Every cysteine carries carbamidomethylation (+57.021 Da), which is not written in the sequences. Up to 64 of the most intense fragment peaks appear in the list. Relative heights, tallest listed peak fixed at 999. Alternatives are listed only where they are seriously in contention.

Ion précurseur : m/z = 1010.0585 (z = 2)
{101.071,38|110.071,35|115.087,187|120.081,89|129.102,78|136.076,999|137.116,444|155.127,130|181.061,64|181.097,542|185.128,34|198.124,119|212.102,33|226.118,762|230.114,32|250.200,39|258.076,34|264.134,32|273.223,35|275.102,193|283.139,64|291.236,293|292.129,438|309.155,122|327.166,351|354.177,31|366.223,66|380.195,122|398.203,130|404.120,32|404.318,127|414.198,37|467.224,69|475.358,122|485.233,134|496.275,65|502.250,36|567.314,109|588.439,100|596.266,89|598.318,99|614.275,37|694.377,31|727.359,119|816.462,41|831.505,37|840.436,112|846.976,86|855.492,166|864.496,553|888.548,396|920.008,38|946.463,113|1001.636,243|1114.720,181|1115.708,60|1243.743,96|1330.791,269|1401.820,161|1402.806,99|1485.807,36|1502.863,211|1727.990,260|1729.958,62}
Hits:
* YQPQTASELIGNELAIK(+8)K(+8) (secure, 99%)
PTMs: a heavy SILAC label on K17 and a heavy SILAC label on K18
Molecular formula: C77[13C]12H147N19[15N]4O29
Theoretical neutral mass: 2018.1019 Da
Cleavages seen: 13 of 17
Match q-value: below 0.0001
Taxon: Homo sapiens
Neutral mass: 2018.102 Da
Order taken from the database: Y1-Q2, P3-Q4, G11-E13
Ions assigned: 155.13 y1 | 291.24 y2 | 404.32 y3 | 475.36 y4 | 588.44 y5 | 888.55 y8 | 1001.64 y9 | 1114.72 y10 | 1243.74 y11 | 1330.79 y12 | 1401.82 y13 | 1502.86 y14 | 1727.99 y16 | 864.50 y16(2+) | 292.13 b2 | 137.12 y1-H2O | 273.22 y2-H2O | 855.49 y16-H2O(2+) | 920.01 y17-NH3(2+) | 275.10 b2-NH3 | 264.13 a2 | 185.13 int(LA) | 198.12 int(QP-CO) | 212.10 int(QT-H2O) | 226.12 int(QP) | 230.11 int(QT) | 250.20 int(IK(+8)) | 309.16 int(PQT-H2O) | 327.17 int(PQT) | 354.18 int(QPQ) | 398.20 int(PQTA) | 414.20 int(IGNE) | 485.23 int(PQTAS) | 614.28 int(PQTASE) | 101.07 Q immonium | 136.08 Y immonium

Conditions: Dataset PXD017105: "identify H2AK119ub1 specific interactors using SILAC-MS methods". In terms of species, the sample is from Homo sapiens. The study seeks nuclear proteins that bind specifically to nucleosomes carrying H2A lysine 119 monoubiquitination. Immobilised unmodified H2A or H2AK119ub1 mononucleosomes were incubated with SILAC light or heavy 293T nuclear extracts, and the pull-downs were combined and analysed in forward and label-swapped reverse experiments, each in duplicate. Cleaved with trypsin. Tandem mass spectra were obtained on Q Exactive by means of HCD fragmentation.